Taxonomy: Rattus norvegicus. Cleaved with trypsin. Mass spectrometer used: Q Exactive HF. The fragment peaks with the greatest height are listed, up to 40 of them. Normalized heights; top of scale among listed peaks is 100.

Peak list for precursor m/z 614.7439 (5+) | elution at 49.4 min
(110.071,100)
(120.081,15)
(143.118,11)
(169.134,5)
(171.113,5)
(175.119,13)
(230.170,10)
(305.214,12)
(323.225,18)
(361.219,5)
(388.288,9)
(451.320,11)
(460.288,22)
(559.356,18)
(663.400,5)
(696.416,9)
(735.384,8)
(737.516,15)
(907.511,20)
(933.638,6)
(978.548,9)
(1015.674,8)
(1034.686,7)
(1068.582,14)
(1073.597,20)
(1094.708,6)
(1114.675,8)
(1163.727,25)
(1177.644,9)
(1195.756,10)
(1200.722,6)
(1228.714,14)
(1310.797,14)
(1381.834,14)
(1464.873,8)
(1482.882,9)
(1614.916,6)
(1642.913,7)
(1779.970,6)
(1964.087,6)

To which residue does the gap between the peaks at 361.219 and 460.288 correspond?
Gap: 99.069 | Match: valine (V) | Residue mass: 99.068

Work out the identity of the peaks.
110.071: imm(H), 120.081: imm(F), 175.119: y1, 305.214: intact tag, 361.219: y3, 460.288: y4, 559.356: y5, 696.416: y6, 737.516: b1, 907.511: y8, 933.638: b3, 978.548: y9, 1034.686: b4, 1163.727: b5, 1177.644: y11, 1310.797: b6, 1381.834: b7, 1464.873: b8-18, 1482.882: b8, 1614.916: a9, 1642.913: b9, 1779.970: b10, 1964.087: b12

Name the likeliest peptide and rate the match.
(tmtpro)-K(tmtpro)PVTEFATC(cam)HLAQAPNHVVVSR, almost certain

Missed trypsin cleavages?
No.